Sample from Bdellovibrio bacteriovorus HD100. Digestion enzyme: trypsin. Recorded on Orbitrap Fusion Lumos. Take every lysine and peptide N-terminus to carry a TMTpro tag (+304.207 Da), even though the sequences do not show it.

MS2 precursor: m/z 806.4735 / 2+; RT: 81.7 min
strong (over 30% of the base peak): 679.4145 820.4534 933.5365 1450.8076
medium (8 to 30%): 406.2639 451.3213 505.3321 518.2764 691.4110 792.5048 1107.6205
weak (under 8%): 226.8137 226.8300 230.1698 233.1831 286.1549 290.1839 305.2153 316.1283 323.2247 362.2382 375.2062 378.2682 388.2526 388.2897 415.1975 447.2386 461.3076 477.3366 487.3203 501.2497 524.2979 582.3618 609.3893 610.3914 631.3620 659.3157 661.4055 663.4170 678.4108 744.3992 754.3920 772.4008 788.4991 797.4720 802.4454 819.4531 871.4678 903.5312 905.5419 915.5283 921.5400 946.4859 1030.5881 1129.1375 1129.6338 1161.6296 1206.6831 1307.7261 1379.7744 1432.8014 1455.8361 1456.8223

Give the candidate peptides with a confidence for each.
{"TVWEIPMK": "almost certain"}

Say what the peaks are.
- 451.3213: y1 +K
- 582.3618: y2 +M
- 679.4145: y3 +P
- 792.5048: y4 +I
- 921.5400: y5 +E
- 1107.6205: y6 +W
- 1206.6831: y7 +V
- 406.2639: b1 +T
- 505.3321: b2 +V
- 691.4110: b3 +W
- 820.4534: b4 +E
- 933.5365: b5 +I
- 1030.5881: b6 +P
- 1161.6296: b7 +M
- 661.4055: y3-H2O
- 903.5312: y5-H2O
- 487.3203: b2-H2O
- 802.4454: b4-H2O
- 915.5283: b5-H2O
- 378.2682: a1
- 477.3366: a2
- 663.4170: a3
- 905.5419: a5
- 797.4720: parent-H2O^2
- 286.1549: internal-VW
- 316.1283: internal-WE
- 415.1975: internal-VWE
- 305.2153: whole tag

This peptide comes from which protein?
Ribonucleoside-diphosphate reductase (nrdA, Q6MLM3), residues 684 to 691.